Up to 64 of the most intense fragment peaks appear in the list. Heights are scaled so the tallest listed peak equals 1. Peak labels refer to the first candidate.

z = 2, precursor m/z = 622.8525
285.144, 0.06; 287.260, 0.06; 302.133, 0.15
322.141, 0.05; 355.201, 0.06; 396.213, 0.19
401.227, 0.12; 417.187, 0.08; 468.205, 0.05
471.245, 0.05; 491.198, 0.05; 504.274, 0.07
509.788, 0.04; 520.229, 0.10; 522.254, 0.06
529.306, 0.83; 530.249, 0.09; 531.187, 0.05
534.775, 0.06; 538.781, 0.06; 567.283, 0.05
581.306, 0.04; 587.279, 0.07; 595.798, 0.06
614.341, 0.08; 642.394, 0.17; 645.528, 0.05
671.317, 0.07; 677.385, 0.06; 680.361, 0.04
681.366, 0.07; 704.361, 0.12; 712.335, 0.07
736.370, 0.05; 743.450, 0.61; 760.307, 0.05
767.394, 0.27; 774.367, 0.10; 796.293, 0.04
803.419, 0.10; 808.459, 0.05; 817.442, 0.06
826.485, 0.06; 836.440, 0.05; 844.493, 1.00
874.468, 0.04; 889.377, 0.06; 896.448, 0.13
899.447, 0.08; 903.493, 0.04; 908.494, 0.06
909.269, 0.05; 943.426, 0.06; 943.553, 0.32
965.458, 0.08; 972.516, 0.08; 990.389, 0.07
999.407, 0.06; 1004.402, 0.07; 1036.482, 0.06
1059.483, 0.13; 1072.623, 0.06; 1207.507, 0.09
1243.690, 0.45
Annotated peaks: b3 at 302.133 | y5 at 529.306 | parent-NH3++ at 614.341 | y6 at 642.394 | y7 at 743.450 | y8-H2O at 826.485 | y8 at 844.493 | y9 at 943.553
Proposed peptides:
1. ATEVTTLPSGLR (prob. 0.90)
Calculated monoisotopic mass: 1243.6772 Da; Backbone bonds with an ion: 5 of 11; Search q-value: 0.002; Termini: one end was not made by the enzyme; Residues the ladder does not order: A1-E3, P8-R12

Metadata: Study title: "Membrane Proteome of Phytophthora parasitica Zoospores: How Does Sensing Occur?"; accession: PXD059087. Species sampled: Phytophthora nicotianae. Experimental condition: material: zoospore flagella membrane fraction; time: zoospore stage; medium: V8 liquid medium, then 2% water agar for 7 days, zoospores released in water; extract: membrane-enriched (Mem-PER), SDS-PAGE gel band in-gel tryptic digest. Protein cleavage by trypsin. Which instrument? timsTOF Pro.